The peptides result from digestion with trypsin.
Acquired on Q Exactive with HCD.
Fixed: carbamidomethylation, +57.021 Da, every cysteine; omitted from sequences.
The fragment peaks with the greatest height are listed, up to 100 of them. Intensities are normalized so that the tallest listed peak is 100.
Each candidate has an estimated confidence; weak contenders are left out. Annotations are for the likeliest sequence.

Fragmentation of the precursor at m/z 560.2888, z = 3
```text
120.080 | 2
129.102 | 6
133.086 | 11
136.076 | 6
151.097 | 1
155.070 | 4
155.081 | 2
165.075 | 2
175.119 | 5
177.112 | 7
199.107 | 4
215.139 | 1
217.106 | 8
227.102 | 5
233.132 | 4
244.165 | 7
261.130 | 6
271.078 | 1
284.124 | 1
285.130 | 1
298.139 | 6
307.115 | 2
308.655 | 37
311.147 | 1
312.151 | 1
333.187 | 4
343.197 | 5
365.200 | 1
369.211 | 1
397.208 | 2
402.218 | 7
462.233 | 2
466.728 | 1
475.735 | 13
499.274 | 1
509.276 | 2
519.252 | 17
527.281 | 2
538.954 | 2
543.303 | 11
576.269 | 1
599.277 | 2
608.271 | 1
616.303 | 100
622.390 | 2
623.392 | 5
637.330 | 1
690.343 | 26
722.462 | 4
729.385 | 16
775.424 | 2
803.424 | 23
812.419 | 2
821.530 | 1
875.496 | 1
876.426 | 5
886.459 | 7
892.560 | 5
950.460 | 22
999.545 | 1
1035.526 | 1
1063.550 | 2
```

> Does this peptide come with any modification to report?
Yes. To be listed: oxidation on M8.

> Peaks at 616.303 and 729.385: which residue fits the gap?
The gap comes to 113.082. The residue that fits is leucine or isoleucine (L/I), residue mass 113.084.

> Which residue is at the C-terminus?
It is arginine (R).

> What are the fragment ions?
175.119 y1, 333.187 y3, 462.233 y4, 519.252 y5, 616.303 y6, 308.655 y6²⁺, 729.385 y7, 365.200 y7²⁺, 876.426 y8, 343.197 b3, 527.281 b5, 690.343 b6, 803.424 b7, 402.218 b7²⁺, 950.460 b8, 475.735 b8²⁺, 1063.550 b9, 599.277 y6-NH3, 812.419 y8-CH4SO, 509.276 b5-H2O, 886.459 b8-CH4SO, 466.728 b8-H2O²⁺, 999.545 b9-CH4SO, 538.954 precursor-CH4SO³⁺, 155.081 internal-PG, 284.124 internal-PGE, 397.208 internal-LPGE, 608.271 internal-PSYLM[Oxidation], 136.076 immonium Y

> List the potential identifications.
KVDPSYLM[Oxidation]LPGESAR - very high

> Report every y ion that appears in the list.
y1, y3, y4, y5, y6, y7 and y8.

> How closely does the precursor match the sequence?
Error +3.0 ppm vs. calculated m/z 560.2871.

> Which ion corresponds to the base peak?
m/z 616.303 corresponds to y6, i.e. the last 6 residues (PGESAR), charge 1+.